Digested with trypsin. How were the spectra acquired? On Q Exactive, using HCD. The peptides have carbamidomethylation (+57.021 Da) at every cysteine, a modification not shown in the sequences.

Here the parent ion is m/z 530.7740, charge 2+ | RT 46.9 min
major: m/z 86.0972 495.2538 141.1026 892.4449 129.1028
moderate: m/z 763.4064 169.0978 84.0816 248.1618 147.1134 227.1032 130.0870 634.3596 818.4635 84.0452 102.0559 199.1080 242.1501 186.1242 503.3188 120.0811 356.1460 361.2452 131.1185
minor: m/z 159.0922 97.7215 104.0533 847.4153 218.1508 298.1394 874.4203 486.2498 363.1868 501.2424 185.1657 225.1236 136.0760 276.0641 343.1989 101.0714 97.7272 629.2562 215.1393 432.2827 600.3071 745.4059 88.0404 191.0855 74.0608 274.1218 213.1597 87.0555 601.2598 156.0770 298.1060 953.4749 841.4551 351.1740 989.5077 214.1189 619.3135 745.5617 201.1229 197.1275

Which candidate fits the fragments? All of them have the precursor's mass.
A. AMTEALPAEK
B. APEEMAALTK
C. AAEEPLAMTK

Choice B, APEEMAALTK.

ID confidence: very strong, 99%
Explained peaks:
  74.0608 imm. T
  84.0452 imm. E-H2O
  84.0816 imm. K-NH3
  86.0972 imm. L/I
  102.0559 imm. E
  104.0533 imm. M
  129.1028 y1-H2O
  130.0870 y1-NH3
  141.1026 a2
  147.1134 y1
  169.0978 b2
  197.1275 internal-LT-H2O
  199.1080 internal-PE-CO
  215.1393 internal-LT
  227.1032 internal-PE
  248.1618 y2
  274.1218 internal-MAA
  298.1394 b3
  356.1460 internal-PEE
  361.2452 y3
  432.2827 y4
  486.2498 y9-H2O(2+)
  495.2538 y9(2+)
  503.3188 y5
  629.2562 b6
  634.3596 y6
  763.4064 y7
  892.4449 y8
  989.5077 y9